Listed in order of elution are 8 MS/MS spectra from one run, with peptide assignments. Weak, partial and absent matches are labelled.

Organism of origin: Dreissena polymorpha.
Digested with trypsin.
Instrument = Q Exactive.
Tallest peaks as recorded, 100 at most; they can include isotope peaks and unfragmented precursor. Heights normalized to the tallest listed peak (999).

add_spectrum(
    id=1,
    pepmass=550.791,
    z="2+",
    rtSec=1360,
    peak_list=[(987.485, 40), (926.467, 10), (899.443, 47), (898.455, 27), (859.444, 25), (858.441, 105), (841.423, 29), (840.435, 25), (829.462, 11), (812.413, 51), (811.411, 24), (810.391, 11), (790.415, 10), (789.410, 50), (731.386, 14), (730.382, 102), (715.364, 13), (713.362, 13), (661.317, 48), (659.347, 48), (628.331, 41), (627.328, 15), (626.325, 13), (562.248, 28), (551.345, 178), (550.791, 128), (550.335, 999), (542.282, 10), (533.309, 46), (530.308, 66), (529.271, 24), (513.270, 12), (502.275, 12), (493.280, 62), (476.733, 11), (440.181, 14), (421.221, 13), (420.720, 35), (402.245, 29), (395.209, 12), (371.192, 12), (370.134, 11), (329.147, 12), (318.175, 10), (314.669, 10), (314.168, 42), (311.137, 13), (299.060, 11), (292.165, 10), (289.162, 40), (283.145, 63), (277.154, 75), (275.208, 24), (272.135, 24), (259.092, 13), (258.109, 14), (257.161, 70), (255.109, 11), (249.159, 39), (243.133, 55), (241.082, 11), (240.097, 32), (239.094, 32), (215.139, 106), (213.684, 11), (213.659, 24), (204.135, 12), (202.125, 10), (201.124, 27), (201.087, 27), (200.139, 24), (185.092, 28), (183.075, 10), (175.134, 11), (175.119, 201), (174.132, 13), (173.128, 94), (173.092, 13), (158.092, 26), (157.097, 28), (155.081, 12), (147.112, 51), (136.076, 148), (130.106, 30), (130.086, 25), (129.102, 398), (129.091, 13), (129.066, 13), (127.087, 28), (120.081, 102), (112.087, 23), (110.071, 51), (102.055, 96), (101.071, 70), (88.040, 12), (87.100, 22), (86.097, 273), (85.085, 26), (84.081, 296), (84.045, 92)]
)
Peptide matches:
* IEQAEQINR, 99%
Calculated monoisotopic mass: 1099.5622 Da
Bond coverage: 8 of 8
Organism: Dreissena polymorpha
Fragment assignments: 84.05 immonium E-H2O, 86.10 immonium L/I, 87.10 immonium L/I M+1, 101.07 immonium Q, 102.06 immonium E, 112.09 immonium R-NH3, 158.09 y1-NH3+, 175.12 y1+, 215.14 a2+, 243.13 b2+, 272.14 y2-NH3+, 289.16 y2+, 311.14 internal EQA-H2O, 329.15 internal EQA, 371.19 b3+, 402.25 y3+, 420.72 y7-H2O++, 421.22 y7-H2O++ M+1, 530.31 y4+, 550.79 parent++, 659.35 y5+, 713.36 y6-NH3+, 730.38 y6+, 731.39 y6+ M+1, 812.41 b7+, 840.44 y7-H2O+, 841.42 y7-NH3+, 858.44 y7+, 859.44 y7+ M+1, 987.49 y8+

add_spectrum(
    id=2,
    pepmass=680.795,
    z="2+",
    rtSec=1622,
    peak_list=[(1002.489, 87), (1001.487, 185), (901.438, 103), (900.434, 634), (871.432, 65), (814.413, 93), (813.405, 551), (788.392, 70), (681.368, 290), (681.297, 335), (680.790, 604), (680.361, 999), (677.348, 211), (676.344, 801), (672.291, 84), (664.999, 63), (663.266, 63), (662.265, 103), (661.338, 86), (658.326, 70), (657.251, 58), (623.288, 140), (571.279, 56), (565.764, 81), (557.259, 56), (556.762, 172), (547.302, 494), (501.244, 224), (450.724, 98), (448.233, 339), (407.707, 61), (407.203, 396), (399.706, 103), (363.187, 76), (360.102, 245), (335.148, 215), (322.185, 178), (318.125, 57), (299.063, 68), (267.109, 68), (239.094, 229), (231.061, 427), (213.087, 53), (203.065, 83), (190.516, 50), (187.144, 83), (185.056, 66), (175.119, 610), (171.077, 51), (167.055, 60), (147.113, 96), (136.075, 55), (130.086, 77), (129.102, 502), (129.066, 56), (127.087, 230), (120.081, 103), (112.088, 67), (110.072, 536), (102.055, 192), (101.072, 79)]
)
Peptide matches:
* DDETSHEVLC[Carbamidomethyl]R, 99%
Calculated monoisotopic mass: 1359.5725 Da
Bond coverage: 10 of 10
Organism: Dreissena polymorpha
Fragment assignments: 102.06 immonium E, 110.07 immonium H, 112.09 immonium R-NH3, 175.12 y1+, 203.07 a2+, 231.06 b2+, 267.11 internal HE, 318.13 y2-NH3+, 335.15 y2+, 360.10 b3+, 407.20 y6++, 407.71 y6++ M+1, 448.23 y3+, 450.72 y7++, 501.24 y8++, 547.30 y4+, 556.76 y9-H2O++, 557.26 y9-H2O++ M+1, 565.76 y9++, 623.29 y10++, 658.33 y5-H2O+, 672.29 parent-NH3++, 676.34 y5+, 677.35 y5+ M+1, 680.79 parent++, 681.30 parent++ M+1, 813.41 y6+, 814.41 y6+ M+1, 900.43 y7+, 901.44 y7+ M+1, 1001.49 y8+, 1002.49 y8+ M+1

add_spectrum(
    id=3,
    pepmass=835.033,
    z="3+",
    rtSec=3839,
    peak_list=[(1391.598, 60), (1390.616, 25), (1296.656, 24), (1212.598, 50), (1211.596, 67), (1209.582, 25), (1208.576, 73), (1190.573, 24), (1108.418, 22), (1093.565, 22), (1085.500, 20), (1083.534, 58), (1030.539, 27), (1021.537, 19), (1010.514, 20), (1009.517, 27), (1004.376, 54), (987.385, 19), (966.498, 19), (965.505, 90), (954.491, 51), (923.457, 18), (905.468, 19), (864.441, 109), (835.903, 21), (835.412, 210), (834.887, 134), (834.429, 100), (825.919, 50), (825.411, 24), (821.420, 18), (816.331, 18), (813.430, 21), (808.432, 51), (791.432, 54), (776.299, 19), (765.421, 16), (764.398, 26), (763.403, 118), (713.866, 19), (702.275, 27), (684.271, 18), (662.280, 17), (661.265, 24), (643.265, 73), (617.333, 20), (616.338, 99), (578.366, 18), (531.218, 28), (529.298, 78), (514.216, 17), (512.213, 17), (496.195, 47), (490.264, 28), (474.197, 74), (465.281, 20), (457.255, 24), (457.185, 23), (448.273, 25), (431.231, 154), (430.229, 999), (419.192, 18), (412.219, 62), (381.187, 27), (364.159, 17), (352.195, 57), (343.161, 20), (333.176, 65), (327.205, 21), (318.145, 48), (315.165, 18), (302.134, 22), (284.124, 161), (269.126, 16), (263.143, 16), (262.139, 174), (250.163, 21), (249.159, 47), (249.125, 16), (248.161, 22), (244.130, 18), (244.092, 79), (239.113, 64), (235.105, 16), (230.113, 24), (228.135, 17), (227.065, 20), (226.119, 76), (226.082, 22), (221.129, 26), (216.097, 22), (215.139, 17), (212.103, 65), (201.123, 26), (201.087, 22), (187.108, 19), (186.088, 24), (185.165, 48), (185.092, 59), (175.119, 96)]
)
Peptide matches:
* GMGGPGGFDGGNYQDQTTFSVPADK, 99%
Calculated monoisotopic mass: 2502.0758 Da
Bond coverage: 15 of 24
Organism: Dreissena polymorpha
Fragment assignments: 187.11 internal SV, 212.10 internal GGP, 216.10 internal QD-CO, 221.13 internal TF-CO, 230.11 internal QT, 235.11 internal FS, 244.09 internal QD, 244.13 y2-H2O+, 249.13 internal TF, 262.14 y2+, 263.14 y2+ M+1, 284.12 internal PAD, 315.17 y3-H2O+, 333.18 y3+, 412.22 y4-H2O+, 430.23 y4+, 431.23 internal FSVP, 457.19 b6+, 474.20 internal PGGFD, 496.20 b7-H2O+, 514.22 b7+, 529.30 y5+, 531.22 internal PGGFDG, 616.34 y6+, 643.27 b8-H2O+, 661.27 b8+, 763.40 y7+, 776.30 b9+, 864.44 y8+, 965.51 y9+, 1004.38 b12+, 1093.57 y10+, 1190.57 y11-H2O+, 1208.58 y11+, 1209.58 y11+ M+1

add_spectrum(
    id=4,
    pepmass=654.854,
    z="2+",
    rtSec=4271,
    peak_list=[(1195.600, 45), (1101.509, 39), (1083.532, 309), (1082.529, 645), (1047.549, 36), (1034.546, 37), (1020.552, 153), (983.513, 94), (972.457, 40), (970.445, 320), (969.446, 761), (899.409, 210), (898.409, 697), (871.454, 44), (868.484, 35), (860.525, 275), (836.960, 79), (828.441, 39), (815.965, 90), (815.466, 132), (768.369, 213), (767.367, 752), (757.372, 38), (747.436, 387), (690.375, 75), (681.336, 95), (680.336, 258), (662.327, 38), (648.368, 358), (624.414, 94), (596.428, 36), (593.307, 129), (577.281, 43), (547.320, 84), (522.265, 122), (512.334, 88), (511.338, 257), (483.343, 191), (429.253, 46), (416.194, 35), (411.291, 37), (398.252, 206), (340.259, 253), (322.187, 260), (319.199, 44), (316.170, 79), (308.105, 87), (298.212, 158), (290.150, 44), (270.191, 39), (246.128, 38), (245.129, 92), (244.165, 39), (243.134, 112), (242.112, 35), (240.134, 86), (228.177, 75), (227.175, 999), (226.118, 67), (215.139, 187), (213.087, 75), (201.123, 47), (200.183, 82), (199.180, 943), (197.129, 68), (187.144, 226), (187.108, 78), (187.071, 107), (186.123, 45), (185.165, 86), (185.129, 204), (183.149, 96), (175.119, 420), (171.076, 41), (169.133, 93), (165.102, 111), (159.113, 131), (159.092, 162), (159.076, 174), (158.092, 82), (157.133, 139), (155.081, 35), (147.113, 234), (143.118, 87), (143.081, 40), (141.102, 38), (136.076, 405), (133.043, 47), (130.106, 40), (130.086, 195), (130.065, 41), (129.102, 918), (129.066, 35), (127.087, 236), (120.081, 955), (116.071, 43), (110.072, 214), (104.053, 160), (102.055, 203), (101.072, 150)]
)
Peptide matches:
* LLLAMSSAAEFR, 99%
Calculated monoisotopic mass: 1307.6908 Da
Bond coverage: 9 of 11
Organism: Dreissena polymorpha
Fragment assignments: 102.06 immonium E, 104.05 immonium M, 120.08 immonium F, 143.08 internal AA, 157.13 internal LA-CO, 158.09 y1-NH3+, 159.08 internal SA, 175.12 y1+, 185.13 internal LA, 199.18 a2+, 200.18 a2+ M+1, 227.18 b2+, 228.18 b2+ M+1, 298.21 internal LLA, 316.17 internal LAM, 322.19 y2+, 340.26 b3+, 429.25 internal LLAM, 522.27 y4+, 593.31 y5+, 662.33 y6-H2O+, 680.34 y6+, 681.34 y6+ M+1, 767.37 y7+, 768.37 y7+ M+1, 898.41 y8+, 899.41 y8+ M+1, 969.45 y9+, 970.45 y9+ M+1, 1082.53 y10+, 1083.53 y10+ M+1

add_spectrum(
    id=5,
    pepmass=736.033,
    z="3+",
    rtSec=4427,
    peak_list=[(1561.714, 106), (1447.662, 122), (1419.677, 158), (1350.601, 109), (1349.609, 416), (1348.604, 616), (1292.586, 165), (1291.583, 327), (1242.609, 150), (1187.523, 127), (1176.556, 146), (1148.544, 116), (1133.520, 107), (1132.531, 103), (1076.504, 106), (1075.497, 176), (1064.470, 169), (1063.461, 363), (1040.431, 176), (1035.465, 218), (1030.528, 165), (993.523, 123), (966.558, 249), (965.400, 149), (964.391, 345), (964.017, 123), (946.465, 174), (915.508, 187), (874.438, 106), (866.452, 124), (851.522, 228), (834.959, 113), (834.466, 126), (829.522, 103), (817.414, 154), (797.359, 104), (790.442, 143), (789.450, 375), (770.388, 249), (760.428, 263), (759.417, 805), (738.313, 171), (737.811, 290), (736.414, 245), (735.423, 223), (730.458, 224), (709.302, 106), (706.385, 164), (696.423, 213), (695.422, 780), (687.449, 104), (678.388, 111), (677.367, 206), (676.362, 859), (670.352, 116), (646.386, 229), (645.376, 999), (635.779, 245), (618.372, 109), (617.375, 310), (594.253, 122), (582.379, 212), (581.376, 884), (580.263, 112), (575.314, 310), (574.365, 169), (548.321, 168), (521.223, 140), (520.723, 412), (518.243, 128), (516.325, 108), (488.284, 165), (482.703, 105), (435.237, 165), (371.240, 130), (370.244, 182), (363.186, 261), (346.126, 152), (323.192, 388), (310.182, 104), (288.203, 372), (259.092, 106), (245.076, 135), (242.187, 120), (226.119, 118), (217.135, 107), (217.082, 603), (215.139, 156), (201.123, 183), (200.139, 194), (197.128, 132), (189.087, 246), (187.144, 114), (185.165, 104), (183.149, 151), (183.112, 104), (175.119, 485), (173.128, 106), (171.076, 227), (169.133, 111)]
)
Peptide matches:
* TDEEFGREVLDGVNPIM[Oxidation]IR, 99%
Calculated monoisotopic mass: 2205.0736 Da
Bond coverage: 14 of 18
Organism: Dreissena polymorpha
Fragment assignments: 175.12 y1+, 189.09 a2+, 217.08 b2+, 288.20 y2+, 323.19 y5++, 346.13 b3+, 371.24 y3-CH4SO+, 435.24 y3+, 482.70 b8++, 548.32 y4+, 580.26 b10-NH3++, 581.38 y5-CH4SO+, 582.38 y5-CH4SO+ M+1, 645.38 y5+, 695.42 y6-CH4SO+, 696.42 y6-CH4SO+ M+1, 759.42 y6+, 834.47 y15-CH4SO++, 866.45 y15++, 915.51 y8+, 964.39 b8+, 965.40 b8+ M+1, 1030.53 y9+, 1063.46 b9+, 1064.47 b9+ M+1, 1176.56 b10+, 1291.58 b11+, 1292.59 b11+ M+1, 1348.60 b12+, 1349.61 b12+ M+1, 1350.60 b12+ M+2, 1419.68 a13+, 1447.66 b13+, 1561.71 b14+

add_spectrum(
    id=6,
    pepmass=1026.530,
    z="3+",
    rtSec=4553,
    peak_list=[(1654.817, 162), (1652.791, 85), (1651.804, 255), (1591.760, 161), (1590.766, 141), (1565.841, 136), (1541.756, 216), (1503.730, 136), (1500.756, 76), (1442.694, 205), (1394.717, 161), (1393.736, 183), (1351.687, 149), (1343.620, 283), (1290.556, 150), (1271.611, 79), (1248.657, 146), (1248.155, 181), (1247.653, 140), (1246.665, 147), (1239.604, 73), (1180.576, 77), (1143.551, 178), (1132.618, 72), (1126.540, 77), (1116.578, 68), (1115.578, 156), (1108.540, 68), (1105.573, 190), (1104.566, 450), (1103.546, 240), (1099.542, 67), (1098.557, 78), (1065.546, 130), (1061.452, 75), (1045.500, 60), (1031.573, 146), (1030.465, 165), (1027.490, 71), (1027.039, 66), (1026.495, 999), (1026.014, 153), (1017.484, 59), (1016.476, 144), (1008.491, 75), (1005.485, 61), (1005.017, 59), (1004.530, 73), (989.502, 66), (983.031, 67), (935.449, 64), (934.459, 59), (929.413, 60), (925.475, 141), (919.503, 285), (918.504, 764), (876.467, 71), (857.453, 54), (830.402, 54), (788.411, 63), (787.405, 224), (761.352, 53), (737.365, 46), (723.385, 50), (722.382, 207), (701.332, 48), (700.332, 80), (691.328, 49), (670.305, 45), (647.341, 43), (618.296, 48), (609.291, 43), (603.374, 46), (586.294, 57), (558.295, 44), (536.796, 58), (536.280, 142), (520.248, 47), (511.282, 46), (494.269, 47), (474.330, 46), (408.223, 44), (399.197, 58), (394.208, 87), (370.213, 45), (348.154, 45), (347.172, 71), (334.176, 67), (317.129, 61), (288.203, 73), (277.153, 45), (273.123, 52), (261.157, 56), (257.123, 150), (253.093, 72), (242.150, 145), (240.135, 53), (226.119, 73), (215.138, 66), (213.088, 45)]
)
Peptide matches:
* HDGKQYEATIQQITAFNTLPVSVQFNK, 99%
Calculated monoisotopic mass: 3076.5618 Da
Bond coverage: 16 of 26
Organism: Dreissena polymorpha
Fragment assignments: 253.09 b2+, 261.16 y2+, 408.22 y3+, 536.28 y4+, 691.33 b12-H2O++, 700.33 b12++, 722.38 y6+, 723.39 y6+ M+1, 918.50 y8+, 919.50 y8+ M+1, 929.41 b8+, 1030.47 b9+, 1031.57 y9+, 1132.62 y10+, 1143.55 b10+, 1246.67 y11+, 1247.65 y22-H2O++, 1248.16 y22-H2O++ M+1, 1248.66 y22-H2O++ M+2, 1271.61 b11+, 1393.74 y12+, 1565.84 y14+

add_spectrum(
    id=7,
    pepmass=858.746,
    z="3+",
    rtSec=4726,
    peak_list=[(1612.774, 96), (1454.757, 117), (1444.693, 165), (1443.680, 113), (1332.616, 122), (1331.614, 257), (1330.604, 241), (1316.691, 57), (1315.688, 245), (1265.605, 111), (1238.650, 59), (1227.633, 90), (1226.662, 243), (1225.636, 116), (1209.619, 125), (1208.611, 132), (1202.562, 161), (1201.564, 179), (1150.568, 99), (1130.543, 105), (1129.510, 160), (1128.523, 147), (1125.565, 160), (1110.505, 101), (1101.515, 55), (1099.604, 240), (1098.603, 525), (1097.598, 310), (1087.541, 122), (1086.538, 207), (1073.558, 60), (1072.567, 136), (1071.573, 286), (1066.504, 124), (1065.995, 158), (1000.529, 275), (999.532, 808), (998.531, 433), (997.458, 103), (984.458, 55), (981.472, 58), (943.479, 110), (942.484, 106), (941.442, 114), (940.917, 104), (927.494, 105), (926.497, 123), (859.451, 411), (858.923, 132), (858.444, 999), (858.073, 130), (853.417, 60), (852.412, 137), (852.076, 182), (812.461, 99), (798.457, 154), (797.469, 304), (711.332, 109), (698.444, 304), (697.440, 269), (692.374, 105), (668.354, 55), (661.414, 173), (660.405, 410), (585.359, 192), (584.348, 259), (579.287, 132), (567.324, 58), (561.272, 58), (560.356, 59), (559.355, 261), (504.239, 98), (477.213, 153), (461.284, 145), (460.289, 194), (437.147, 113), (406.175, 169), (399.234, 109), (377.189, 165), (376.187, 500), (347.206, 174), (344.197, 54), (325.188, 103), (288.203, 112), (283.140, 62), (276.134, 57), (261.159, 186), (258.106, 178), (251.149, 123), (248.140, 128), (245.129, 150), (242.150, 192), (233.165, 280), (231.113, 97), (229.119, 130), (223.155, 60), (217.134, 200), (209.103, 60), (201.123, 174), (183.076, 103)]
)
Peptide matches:
* QFFALAGNADEGDLSGELAAFM[Oxidation]KR, 90%
Calculated monoisotopic mass: 2573.2220 Da
Bond coverage: 5 of 23
Organism: Dreissena polymorpha
Fragment assignments: 248.14 a2+, 276.13 b2+, 406.18 b3-NH3+, 477.21 b4-NH3+, 668.35 y5+, 984.46 y19++, 1125.57 y10+, 1238.65 y11+

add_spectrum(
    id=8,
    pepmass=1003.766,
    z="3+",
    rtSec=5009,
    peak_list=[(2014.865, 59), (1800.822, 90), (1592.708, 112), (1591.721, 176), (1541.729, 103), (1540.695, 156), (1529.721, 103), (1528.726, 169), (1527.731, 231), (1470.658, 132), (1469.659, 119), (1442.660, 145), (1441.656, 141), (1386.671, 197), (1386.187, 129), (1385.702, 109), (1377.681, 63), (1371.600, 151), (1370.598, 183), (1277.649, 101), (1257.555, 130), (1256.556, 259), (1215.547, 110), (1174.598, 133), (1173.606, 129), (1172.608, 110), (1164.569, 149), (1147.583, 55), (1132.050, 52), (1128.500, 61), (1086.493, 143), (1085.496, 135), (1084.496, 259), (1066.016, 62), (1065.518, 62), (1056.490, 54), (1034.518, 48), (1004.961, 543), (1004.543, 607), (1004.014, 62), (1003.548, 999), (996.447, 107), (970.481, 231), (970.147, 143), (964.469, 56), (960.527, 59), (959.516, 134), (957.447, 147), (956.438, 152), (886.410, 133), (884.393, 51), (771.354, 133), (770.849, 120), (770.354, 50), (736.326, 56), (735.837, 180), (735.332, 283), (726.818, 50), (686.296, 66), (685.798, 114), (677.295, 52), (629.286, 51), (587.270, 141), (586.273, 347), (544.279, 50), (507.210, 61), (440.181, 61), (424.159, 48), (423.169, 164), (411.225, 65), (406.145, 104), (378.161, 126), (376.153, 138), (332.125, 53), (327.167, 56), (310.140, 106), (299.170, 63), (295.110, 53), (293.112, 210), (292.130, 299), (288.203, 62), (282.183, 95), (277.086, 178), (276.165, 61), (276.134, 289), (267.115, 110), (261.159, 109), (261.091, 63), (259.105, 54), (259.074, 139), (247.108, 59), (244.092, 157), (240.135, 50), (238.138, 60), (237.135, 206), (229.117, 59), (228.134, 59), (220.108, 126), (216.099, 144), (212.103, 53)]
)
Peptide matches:
* NEWRPSWQGDNVAMEVDYVEM[Oxidation]FQY, 50%
* NEWRPSWQGDNVAM[Oxidation]EVDYVEMFQY, 35%
These differ only in where the modification sits.
Organism: Dreissena polymorpha
Fragment assignments (best match): 216.10 a2+, 244.09 b2+, 292.13 y2-H2O+, 293.11 y2-NH3+, 310.14 y2+, 332.13 internal AME, 376.15 internal VEM[Oxidation], 423.17 internal M[Oxidation]FQ, 440.18 y3-NH3+, 507.21 internal EVDY, 586.27 b4+, 685.80 b11++, 686.30 b11++ M+1, 726.82 b12-NH3++, 735.33 b12++, 735.84 b12++ M+1, 770.35 b6+, 770.85 b13++, 771.35 b13++ M+1, 956.44 b7+, 957.45 b7+ M+1, 1084.50 b8+, 1085.50 b8+ M+1, 1086.49 b8+ M+2, 1256.56 b10+, 1257.56 b10+ M+1, 1370.60 b11+, 1371.60 b11+ M+1, 1441.66 a12+, 1442.66 a12+ M+1, 1469.66 b12+, 1470.66 b12+ M+1, 1540.70 b13+, 2014.87 b17+